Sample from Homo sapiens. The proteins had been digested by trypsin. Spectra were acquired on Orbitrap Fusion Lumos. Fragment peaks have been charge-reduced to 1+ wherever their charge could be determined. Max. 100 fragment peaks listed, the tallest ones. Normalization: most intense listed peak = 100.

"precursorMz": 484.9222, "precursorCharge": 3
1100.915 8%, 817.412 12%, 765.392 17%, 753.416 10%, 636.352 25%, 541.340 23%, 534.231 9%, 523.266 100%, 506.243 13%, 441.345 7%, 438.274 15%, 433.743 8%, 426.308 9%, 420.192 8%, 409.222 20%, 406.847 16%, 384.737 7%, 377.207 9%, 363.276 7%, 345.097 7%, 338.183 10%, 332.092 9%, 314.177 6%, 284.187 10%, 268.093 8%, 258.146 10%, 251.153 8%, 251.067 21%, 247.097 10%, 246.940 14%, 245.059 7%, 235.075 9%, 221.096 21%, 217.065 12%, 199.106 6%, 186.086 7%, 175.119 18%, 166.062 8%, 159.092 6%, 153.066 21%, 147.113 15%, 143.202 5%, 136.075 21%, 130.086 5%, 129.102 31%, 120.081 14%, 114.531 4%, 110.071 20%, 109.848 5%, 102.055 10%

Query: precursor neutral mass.
Multiplying (m/z − 1.00728) by 3 gives a neutral mass of 1451.745 Da.

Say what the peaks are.
523.266 -> y4, 636.352 -> y5, 541.340 -> b5, 136.075 -> imm. Y, 409.222 -> y3, 175.119 -> y1, 765.392 -> y6, 506.243 -> y4-NH3, 817.412 -> b7, 338.183 -> y2, 102.055 -> imm. E, 753.416 -> b7-CH4SO, 426.308 -> b4

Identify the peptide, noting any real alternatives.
{"KLALDM[+15.9949]EINAYR": "99%"}

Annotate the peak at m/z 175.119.
Peak at m/z 175.119, assigned y1: the last residue (R), charge 1+.

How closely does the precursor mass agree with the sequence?
We calculate m/z 484.9220, so the error is +0.4 ppm.